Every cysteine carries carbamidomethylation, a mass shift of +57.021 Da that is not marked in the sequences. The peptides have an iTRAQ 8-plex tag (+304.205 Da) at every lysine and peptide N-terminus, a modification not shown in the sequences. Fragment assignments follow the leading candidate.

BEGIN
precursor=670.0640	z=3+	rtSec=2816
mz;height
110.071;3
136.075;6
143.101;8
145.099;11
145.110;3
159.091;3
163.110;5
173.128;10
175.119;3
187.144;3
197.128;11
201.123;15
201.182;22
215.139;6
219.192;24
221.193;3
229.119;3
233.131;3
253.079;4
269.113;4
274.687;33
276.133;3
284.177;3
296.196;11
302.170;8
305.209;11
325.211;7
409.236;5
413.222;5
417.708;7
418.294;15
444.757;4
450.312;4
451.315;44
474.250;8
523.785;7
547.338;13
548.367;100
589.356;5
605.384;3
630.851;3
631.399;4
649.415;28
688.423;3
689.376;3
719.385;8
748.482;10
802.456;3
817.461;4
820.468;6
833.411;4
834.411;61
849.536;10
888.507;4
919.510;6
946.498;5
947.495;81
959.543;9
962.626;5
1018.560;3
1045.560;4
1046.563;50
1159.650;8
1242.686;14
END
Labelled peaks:
- 173.128: int. TV-CO
- 187.144: int. LT-CO
- 197.128: int. LT-H2O
- 201.123: int. TV
- 215.139: int. LT
- 229.119: int. DL
- 274.687: y2^2
- 302.170: int. TVT
- 305.209: intact tag
- 325.211: y3^2
- 418.294: b1
- 451.315: y1
- 547.338: b2
- 548.367: y2
- 631.399: y3-H2O
- 649.415: y3
- 719.385: b4
- 748.482: y4
- 834.411: b5
- 849.536: y5
- 947.495: b6
- 1046.563: b7
- 1159.650: b8
- 1242.686: b9-H2O
Sequence: LEGDDLVLTVTPK - almost certain
Chemical formula: C76[13C]14H154N20[15N]2O28; Monoisotopic mass: 2007.1713 Da; Backbone bonds with an ion: 11 of 12; Protein match: Pyruvate carboxylase (C7M84_013646, A0A3R7SN98); Protein positions: 1157-1169; Taxon: Penaeus vannamei; Stretches of unproven order: G3-D4

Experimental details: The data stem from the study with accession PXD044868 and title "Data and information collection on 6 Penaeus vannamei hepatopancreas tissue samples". Sampled organism(s): Penaeus vannamei. Sample details: material: hepatopancreas; treatment: white spot syndrome virus infection; time: 12 h post infection. Cleaved with trypsin. Note that the instrument was Q Exactive HF.